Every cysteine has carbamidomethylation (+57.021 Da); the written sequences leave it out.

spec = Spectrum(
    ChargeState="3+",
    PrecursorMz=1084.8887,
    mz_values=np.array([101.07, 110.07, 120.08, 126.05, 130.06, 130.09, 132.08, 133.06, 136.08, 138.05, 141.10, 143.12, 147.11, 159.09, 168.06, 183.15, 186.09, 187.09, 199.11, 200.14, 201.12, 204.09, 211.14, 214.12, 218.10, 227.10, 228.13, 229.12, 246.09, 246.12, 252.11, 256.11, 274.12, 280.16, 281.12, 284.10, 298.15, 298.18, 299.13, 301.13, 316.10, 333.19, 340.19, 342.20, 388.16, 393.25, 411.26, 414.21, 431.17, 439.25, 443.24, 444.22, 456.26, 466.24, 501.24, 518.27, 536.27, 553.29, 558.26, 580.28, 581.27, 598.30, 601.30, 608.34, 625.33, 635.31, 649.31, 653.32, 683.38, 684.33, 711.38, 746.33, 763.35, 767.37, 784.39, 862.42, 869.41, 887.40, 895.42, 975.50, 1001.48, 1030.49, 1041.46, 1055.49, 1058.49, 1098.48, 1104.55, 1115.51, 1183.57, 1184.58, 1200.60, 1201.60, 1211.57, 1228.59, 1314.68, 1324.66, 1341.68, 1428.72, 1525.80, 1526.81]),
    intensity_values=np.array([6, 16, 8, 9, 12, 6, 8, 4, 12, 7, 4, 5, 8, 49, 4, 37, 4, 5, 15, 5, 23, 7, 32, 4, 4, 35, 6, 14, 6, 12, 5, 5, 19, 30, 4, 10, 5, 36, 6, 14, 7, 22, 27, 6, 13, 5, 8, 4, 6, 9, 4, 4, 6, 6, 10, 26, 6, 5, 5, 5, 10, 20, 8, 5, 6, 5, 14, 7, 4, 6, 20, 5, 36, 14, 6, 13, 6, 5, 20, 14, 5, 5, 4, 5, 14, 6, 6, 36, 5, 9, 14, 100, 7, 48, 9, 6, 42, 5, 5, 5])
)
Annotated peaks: 101.07 [imm(Q)] | 110.07 [imm(H)] | 130.09 [y1-NH3] | 136.08 [imm(Y)] | 147.11 [y1] | 159.09 [imm(W)] | 183.15 [int(LP-CO)] | 186.09 [int(GQ)] | 199.11 [int(PE-CO)] | 200.14 [int(NI-CO)] | 201.12 [a2] | 211.14 [int(LP)] | 214.12 [int(VN)] | 218.10 [int(NM-CO)] | 227.10 [int(PE)] | 228.13 [int(NI)] | 229.12 [b2] | 246.09 [int(NM)] | 246.12 [int(SW-CO)] | 252.11 [int(HN)] | 256.11 [int(SW-H2O)] | 274.12 [int(SW)] | 280.16 [int(PLS-H2O)] | 298.18 [int(PLS)] | 301.13 [int(WN)] | 333.19 [y2] | 340.19 [int(IPE)] | 342.20 [b3] | 388.16 [int(SWN)] | 411.26 [int(LPLS)] | 414.21 [int(WNI)] | 431.17 [int(NMGQ)] | 439.25 [int(PELV)] | 443.24 [y3-H2O] | 444.22 [y3-NH3] | 501.24 [y4-NH3] | 518.27 [y4] | 553.29 [int(PELVN)] | 558.26 [b10²⁺] | 598.30 [int(PLSWN)] | 601.30 [y10²⁺] | 625.33 [a6] | 635.31 [b6-H2O] | 649.31 [y5] | 653.32 [b6] | 684.33 [int(PELVNM)] | 711.38 [int(PLSWNI)] | 746.33 [y6-NH3] | 763.35 [y6] | 767.37 [b7] | 862.42 [y7] | 895.42 [b8] | 975.50 [y8] | 1030.49 [a9] | 1041.46 [b9-NH3] | 1058.49 [b9] | 1098.48 [b10-NH3] | 1104.55 [y9] | 1115.51 [b10] | 1184.58 [y10-NH3] | 1200.60 [a11] | 1201.60 [y10] | 1211.57 [b11-NH3] | 1228.59 [b11] | 1314.68 [y11] | 1324.66 [b12-NH3] | 1341.68 [b12] | 1428.72 [y12]
Possible sequences:
1. DILSSHNQYGILPLSWNIPELVNMGQWK (0.99)
PTMs: none; Chemical formula: C149H226N38O42S; Matched intensity: 84%; Bonds covered: 20 of 27; Protein: Complement C3 (C3, P01026); Species: Rattus norvegicus; Precursor neutral mass: 3251.644 Da; Residues the ladder does not order: D1-I2, S4-H6, P13-W16, G25-Q26

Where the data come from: This sample is of Rattus norvegicus origin. Sample conditions: method: nanoLC-MS/MS, data-dependent acquisition, label-free. The peptides come from proteins digested with trypsin.